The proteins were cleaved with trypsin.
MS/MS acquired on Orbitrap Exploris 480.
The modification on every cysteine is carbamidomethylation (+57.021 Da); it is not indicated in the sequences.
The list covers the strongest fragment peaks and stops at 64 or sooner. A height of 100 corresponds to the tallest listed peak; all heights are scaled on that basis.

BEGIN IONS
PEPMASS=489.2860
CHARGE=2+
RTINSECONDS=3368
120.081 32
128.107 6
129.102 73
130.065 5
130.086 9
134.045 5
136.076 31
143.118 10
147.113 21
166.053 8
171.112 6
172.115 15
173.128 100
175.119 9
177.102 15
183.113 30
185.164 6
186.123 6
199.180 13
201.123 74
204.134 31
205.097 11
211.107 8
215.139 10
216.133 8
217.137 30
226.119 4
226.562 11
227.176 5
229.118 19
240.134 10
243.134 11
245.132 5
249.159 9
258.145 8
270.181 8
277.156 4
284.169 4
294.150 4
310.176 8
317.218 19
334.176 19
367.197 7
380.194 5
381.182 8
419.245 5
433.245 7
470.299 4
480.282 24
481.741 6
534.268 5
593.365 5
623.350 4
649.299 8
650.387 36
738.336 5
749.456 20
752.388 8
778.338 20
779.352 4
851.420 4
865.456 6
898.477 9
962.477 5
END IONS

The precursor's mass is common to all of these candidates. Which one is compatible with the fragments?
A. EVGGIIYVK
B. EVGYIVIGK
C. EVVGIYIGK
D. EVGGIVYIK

(C)

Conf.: 99%
Identified fragments: 201.12 a2; 129.10 y1-H2O; 650.39 y6; 136.08 imm(Y); 204.13 y2; 480.28 y4; 147.11 y1; 749.46 y7; 229.12 b2; 317.22 y3; 334.18 internal GIY; 130.09 y1-NH3; 310.18 b3-H2O; 211.11 b2-H2O; 270.18 internal VGI; 433.25 internal VGIY; 367.20 b4-H2O; 186.12 y2-H2O; 593.37 y5